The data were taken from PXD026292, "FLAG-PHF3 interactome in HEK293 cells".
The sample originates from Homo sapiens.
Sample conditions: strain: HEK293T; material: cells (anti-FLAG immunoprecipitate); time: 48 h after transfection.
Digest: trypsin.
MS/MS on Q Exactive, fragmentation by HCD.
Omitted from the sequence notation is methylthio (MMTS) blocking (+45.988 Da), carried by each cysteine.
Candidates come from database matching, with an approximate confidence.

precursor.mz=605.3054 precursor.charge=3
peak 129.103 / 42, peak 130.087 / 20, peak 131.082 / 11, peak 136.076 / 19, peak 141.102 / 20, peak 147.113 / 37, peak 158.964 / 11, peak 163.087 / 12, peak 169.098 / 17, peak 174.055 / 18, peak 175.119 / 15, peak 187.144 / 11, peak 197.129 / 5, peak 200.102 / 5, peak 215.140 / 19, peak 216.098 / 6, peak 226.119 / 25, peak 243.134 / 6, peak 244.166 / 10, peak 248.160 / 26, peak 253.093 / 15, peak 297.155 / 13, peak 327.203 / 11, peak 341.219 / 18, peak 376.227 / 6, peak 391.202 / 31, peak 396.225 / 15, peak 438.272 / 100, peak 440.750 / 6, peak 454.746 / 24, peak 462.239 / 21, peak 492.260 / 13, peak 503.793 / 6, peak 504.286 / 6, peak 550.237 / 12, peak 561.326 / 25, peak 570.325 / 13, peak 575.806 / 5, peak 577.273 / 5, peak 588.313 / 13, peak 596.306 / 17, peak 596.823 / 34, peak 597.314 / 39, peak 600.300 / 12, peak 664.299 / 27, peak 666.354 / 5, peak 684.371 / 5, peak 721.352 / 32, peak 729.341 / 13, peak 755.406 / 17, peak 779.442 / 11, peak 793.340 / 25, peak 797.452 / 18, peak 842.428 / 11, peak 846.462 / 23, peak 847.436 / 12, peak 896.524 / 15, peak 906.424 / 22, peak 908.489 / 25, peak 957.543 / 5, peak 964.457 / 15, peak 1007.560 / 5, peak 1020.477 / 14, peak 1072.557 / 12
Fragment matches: 129.10 [y(1)-H2O], 147.11 [y(1)], 391.20 [y(3)], 664.30 [y(6)], 908.49 [b(8)], 793.34 [y(7)], 454.75 [b(8)++], 906.42 [y(8)], 462.24 [y(4)], 130.09 [y(1)-NH3], 215.14 [b(2)], 729.34 [y(7)-CH4SO], 600.30 [y(6)-CH4SO], 842.43 [y(8)-CH4SO], 779.44 [b(7)], 327.20 [y(3)-CH4SO], 187.14 [a(2)], 577.27 [y(5)], 197.13 [b(2)-H2O], 575.81 [b(10)++], 666.35 [b(6)]
Sequence: ITHKGEIEIESDAPM[Oxidation]K, 99%
Molecular formula: C77H128N20O28S
Mass error: +0.9 ppm
Backbone bonds with an ion: 10 of 15
Source protein: PHD finger protein 3 (PHF3, Q92576)
Species: Homo sapiens
Measured neutral mass: 1812.894 Da